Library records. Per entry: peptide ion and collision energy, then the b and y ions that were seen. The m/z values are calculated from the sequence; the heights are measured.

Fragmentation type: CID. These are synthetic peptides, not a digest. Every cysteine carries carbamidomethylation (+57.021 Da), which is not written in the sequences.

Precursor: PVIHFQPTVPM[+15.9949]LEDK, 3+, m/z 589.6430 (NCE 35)
197.128 1 b2
262.140 5 y2
297.674 1 b5(2+)
310.213 1 b3
361.703 25 b6(2+)
374.681 44 y6(2+)
410.229 2 b7(2+)
424.215 4 y7(2+)
447.271 5 b4
460.753 25 b8(2+)
504.266 2 y4
510.287 18 b9(2+)
523.265 45 y9(2+)
594.340 2 b5
651.302 2 y5
660.829 3 y11(2+)
722.398 32 b6
748.355 100 y6
753.395 4 b13(2+)
785.900 12 y13(2+)
810.908 2 b14(2+)
835.435 3 y14(2+)
847.423 10 y7
920.499 6 b8
948.471 2 y8
1019.567 17 b9
1045.523 21 y9

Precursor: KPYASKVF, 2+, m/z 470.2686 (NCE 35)
166.086 40 y1
226.155 17 b2
265.155 26 y2
276.163 15 y5(2+)
338.195 4 b6(2+)
357.695 4 y6(2+)
387.729 100 b7(2+)
389.218 8 b3
393.250 8 y3
406.221 72 y7(2+)
460.255 23 b4
480.282 6 y4
547.287 13 b5
551.319 11 y5
675.382 57 b6
714.382 26 y6
774.451 26 b7
811.435 64 y7

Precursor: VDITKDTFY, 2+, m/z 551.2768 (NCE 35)
182.081 38 y1
215.103 24 b2
279.168 1 b5(2+)
328.187 12 b3
329.150 15 y2
429.234 15 b4
430.197 3 y3
444.229 34 y7(2+)
460.740 11 b8(2+)
501.743 2 y8(2+)
557.329 2 b5
672.356 3 b6
673.319 27 y5
773.404 17 b7
774.367 71 y6
887.451 67 y7
920.472 100 b8
1002.478 11 y8

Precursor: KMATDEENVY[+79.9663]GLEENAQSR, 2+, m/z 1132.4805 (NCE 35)
331.180 2 b3
390.210 5 y3
461.247 13 y4
547.254 29 b5
575.290 25 y5
673.293 1 y11(2+)
676.297 12 b6
704.332 39 y6
780.818 1 b13(2+)
805.340 23 b7
833.375 47 y7
845.339 1 b14(2+)
902.361 5 b15(2+)
916.870 2 y15(2+)
919.383 16 b8
946.459 15 y8
967.394 6 y16(2+)
1002.913 7 y17(2+)
1003.480 85 y9
1018.451 39 b9
1045.425 3 b18(2+)
1068.433 54 y18(2+)
1246.510 100 y10
1261.481 22 b10
1318.502 3 b11
1345.578 28 y11
1431.586 14 b12
1459.621 48 y12
1560.629 14 b13
1588.664 12 y13
1689.671 10 b14
1717.707 22 y14
1803.714 7 b15
1832.733 11 y15
1874.751 7 b16
1933.781 13 y16

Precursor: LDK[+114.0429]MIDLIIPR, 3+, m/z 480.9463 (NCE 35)
175.119 2 y1
193.132 2 y3(2+)
229.118 6 b2
249.674 7 y4(2+)
272.172 19 y2
306.216 10 y5(2+)
358.194 5 b5(2+)
363.729 5 y6(2+)
385.256 100 y3
415.707 16 b6(2+)
420.271 2 y7(2+)
471.256 3 b3
472.250 33 b7(2+)
498.340 66 y4
528.792 33 b8(2+)
585.334 14 b9(2+)
602.297 6 b4
606.860 7 y9(2+)
611.424 10 y5
664.374 5 y10(2+)
715.381 11 b5
726.451 6 y6
830.408 19 b6
943.492 18 b7
1056.576 3 b8

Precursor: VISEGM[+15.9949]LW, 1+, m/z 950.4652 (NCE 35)
318.181 7 y2
429.234 7 b4
465.217 5 y3
486.256 2 b5
522.238 10 y4
633.291 41 b6
651.281 13 y5
738.313 83 y6
746.375 100 b7
851.397 2 y7

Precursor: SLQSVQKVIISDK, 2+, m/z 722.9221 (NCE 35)
262.140 17 y2
329.182 8 b3
349.172 86 y3
386.222 3 b7(2+)
416.214 10 b4
435.756 4 b8(2+)
462.256 75 y4
492.298 3 b9(2+)
515.282 13 b5
548.840 3 b10(2+)
558.835 17 y10(2+)
575.340 66 y5
592.356 1 b11(2+)
622.864 53 y11(2+)
643.341 9 b6
649.869 3 b12(2+)
674.408 47 y6
679.406 13 y12(2+)
771.436 8 b7
802.503 49 y7
870.504 56 b8
930.562 100 y8
983.588 77 b9
1029.630 39 y9
1096.672 77 b10
1116.662 95 y10
1183.704 14 b11
1244.721 18 y11
1298.731 35 b12

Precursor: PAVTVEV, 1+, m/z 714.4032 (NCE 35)
247.129 3 y2
268.166 28 b3
346.197 1 y3
369.213 28 b4
447.245 9 y4
468.282 72 b5
546.313 7 y5
597.324 100 b6